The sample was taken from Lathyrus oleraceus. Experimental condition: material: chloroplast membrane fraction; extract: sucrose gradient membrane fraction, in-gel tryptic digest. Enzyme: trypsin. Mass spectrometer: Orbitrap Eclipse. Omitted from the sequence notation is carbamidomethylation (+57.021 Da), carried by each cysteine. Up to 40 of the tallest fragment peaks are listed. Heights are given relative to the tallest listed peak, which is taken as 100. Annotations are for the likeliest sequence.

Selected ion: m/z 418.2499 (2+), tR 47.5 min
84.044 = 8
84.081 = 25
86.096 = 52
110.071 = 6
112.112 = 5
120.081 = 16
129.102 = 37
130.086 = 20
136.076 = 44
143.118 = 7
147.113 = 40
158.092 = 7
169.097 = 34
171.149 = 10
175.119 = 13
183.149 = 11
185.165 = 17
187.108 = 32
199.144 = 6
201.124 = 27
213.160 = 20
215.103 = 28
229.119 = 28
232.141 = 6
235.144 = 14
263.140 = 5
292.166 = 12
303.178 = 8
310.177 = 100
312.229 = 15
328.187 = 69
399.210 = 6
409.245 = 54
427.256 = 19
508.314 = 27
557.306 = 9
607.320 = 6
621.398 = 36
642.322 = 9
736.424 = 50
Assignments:
* 147.113 = y1 +K
* 310.177 = y2 +Y
* 409.245 = y3 +V
* 508.314 = y4 +V
* 621.398 = y5 +L
* 736.424 = y6 +D
* 215.103 = b2 +VD
* 328.187 = b3 +L
* 427.256 = b4 +V
* 129.102 = y1-H2O
* 130.086 = y1-NH3
* 292.166 = y2-H2O
* 187.108 = a2
* 171.149 = int VV-CO
* 185.165 = int LV-CO
* 199.144 = int VV
* 201.124 = int DL-CO
* 213.160 = int LV
* 229.119 = int DL
* 235.144 = int VY-CO
* 263.140 = int VY
* 312.229 = int LVV
* 84.081 = immonium K-NH3
* 86.096 = immonium L/I
* 136.076 = immonium Y
ID: VDLVVYK
ID confidence: firm, 99%
PTMs: none
Mass error: +0.2 ppm
Intensity explained: 84%
Bonds covered: 6 of 6
Neutral mass: 834.485 Da
Stretches of unproven order: none